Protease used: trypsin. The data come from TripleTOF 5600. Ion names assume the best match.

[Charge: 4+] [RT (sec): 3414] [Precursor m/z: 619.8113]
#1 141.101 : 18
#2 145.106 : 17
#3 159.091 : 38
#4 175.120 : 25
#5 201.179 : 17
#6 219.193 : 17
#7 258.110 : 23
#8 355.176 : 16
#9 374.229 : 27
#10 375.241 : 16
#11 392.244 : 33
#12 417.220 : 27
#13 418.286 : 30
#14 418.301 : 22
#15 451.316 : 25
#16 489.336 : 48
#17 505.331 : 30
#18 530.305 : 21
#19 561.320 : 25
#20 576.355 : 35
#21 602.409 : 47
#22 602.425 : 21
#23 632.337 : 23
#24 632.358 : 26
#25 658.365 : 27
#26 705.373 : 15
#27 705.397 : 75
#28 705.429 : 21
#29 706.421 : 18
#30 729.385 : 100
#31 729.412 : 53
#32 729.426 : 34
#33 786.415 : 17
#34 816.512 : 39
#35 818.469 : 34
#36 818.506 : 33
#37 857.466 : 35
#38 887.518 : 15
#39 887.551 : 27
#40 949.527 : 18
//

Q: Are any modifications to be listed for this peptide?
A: Affirmative: an iTRAQ 8-plex tag on the N-terminus.

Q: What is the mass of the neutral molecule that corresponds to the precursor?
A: Subtract 1.00728 from the m/z and multiply the result by 4: 2475.216 Da.

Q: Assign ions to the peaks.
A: 175.120 y1 +R, 375.241 y3 +LS, 561.320 y4 +W, 632.358 y5 +A, 729.412 y6 +P, 392.244 b1 +[iTRAQ8plex]-S, 505.331 b2 +L, 576.355 b3 +A, 705.397 b4 +E, 818.506 b5 +L, 949.527 b6 +M, 355.176 internal-PAW, 159.091 imm(W)

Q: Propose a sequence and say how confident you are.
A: [iTRAQ8plex]-SLAELMQEANQEVPAWLSR [0.99]

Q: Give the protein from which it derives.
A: RNA helicase (Ahy_B04g069226, A0A444ZBY6), residues 553 to 571 (shared; other genes: 2).

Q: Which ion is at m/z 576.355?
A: The annotation at m/z 576.355 is b3, which stands for the first 3 residues (SLA), charge 1+.

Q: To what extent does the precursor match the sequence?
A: A theoretical m/z of 619.8256 puts the error at -23.1 ppm.